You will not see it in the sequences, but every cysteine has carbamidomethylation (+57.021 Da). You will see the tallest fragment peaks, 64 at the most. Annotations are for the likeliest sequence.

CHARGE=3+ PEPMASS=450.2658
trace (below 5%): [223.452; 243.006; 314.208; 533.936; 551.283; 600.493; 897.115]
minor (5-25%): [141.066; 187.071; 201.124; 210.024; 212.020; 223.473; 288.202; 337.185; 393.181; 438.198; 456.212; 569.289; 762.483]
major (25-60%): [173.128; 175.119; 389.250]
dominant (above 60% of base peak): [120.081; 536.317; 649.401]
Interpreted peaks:
  175.119 y1 +R
  288.202 y2 +L
  389.250 y3 +T
  536.317 y4 +F
  649.401 y5 +L
  762.483 y6 +L
  187.071 b2 +AD
  456.212 b5-H2O
  569.289 b6-H2O
  173.128 internal SL-CO
  201.124 internal SL
  314.208 internal LSL
  120.081 imm(F)
Proposed peptide: ADSLSLLLFTLR
P(correct): 0.99
Modified residues: none
Formula: C62H105N15O18
Theoretical neutral mass: 1347.7762 Da
Precursor mass error: -0.5 ppm
Share of listed intensity explained: 84%
Bond coverage: 7 of 11
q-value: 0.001
Protein: Chemotaxis protein (PP_0802, Q88PP6)
Residues: 8-19
Protein's organism: Pseudomonas putida

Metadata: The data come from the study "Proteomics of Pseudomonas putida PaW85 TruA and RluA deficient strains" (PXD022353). The material is from Pseudomonas putida KT2440. Recorded for this sample: strain: PaW85 (KT2440 isogenic); material: whole cells; genotype: truA deletion; medium: M9 glucose + casamino acids; time: mid-log phase. Proteins were digested with trypsin. The data come from LTQ Orbitrap XL.